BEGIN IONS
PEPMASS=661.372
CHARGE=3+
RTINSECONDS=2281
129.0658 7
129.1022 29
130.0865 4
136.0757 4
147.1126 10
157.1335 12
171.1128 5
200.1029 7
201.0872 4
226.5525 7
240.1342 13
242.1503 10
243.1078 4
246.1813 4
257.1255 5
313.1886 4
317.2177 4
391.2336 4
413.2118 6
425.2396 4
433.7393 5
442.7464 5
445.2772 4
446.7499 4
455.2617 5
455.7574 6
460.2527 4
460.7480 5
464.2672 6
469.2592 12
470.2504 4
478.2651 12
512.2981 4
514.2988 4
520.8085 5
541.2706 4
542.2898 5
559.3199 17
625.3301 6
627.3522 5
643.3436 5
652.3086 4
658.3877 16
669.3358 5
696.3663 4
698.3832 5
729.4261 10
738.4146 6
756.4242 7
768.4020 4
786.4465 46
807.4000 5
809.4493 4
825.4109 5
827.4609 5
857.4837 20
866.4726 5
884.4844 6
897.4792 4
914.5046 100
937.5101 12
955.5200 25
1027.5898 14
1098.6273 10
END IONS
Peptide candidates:
- EKGKAEIQAIGAGAVNQAVK: confident, 99%
PTMs: none; Monoisotopic mass: 1981.0956 Da; Explained intensity: 80%; Protein: Stage V sporulation protein S (Ferpe_1257, H9UCU4); Position in protein: 25-44; Taxon: Fervidobacterium pennivorans
Ion assignments: 147.1126 [y1 +K], 246.1813 [y2 +V], 317.2177 [y3 +A], 445.2772 [y4 +Q], 559.3199 [y5 +N], 658.3877 [y6 +V], 729.4261 [y7 +A], 786.4465 [y8 +G], 857.4837 [y9 +A], 914.5046 [y10 +G], 1027.5898 [y11 +I], 1098.6273 [y12 +A], 514.2988 [b5], 643.3436 [b6 +E], 756.4242 [b7 +I], 884.4844 [b8 +Q], 442.7464 [b8++], 955.5200 [b9 +A], 478.2651 [b9++], 627.3522 [b13++], 129.1022 [y1-H2O], 130.0865 [y1-NH3], 542.2898 [y5-NH3], 897.4792 [y10-NH3], 240.1342 [b2-H2O], 625.3301 [b6-H2O], 738.4146 [b7-H2O], 866.4726 [b8-H2O], 433.7393 [b8-H2O++], 937.5101 [b9-H2O], 469.2592 [b9-H2O++], 129.0658 [GA internal], 171.1128 [IG internal], 200.1029 [QA internal], 201.0872 [AE internal], 242.1503 [IQ internal], 243.1078 [NQ internal], 257.1255 [GAGA internal], 313.1886 [IQA internal], 413.2118 [AVNQ internal]

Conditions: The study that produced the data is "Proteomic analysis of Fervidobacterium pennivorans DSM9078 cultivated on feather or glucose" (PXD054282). Sample origin: Fervidobacterium pennivorans DSM 9078. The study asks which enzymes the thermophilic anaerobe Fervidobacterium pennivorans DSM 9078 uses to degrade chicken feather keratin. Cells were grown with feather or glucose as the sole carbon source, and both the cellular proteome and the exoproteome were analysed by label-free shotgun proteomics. The sample: strain: DSM 9078; genome: CP003260. enzyme=trypsin. MS instrument: Orbitrap Exploris 480.